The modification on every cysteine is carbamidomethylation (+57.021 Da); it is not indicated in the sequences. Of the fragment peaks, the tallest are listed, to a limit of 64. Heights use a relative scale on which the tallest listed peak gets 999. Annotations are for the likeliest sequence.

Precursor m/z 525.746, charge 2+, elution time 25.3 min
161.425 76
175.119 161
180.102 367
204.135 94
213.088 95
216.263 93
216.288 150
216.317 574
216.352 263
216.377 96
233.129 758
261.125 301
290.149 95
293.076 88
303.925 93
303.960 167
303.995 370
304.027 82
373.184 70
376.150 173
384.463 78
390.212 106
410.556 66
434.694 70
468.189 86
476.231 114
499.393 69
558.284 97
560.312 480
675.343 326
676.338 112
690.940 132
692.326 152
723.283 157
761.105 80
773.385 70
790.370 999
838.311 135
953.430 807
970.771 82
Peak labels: y1 at 175.119 | a2 at 233.129 | b2 at 261.125 | y3-NH3 at 373.184 | b3 at 376.150 | y3 at 390.212 | y5 at 560.312 | y6 at 675.343 | y7 at 790.370 | y8 at 953.430
Likeliest peptide: PYDDGLQSR, probability 0.99
Modifications: none
Chemical formula: C44H67N13O17
Monoisotopic mass: 1049.4778 Da
Backbone bonds with an ion: 6 of 8
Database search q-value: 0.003
Organism: Danio rerio
Observed mass: 1049.477 Da
Residues the ladder does not order: G5-L6, Q7-S8

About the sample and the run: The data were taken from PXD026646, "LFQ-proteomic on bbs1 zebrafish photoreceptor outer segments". Sampled organism(s): Danio rerio. Recorded for this sample: material: photoreceptor outer segments (retina); genotype: wild type sibling; time: adult, 5 months; extract: sucrose gradient enriched outer segments. Digestion: trypsin. Spectra were recorded on Q Exactive HF using HCD fragmentation.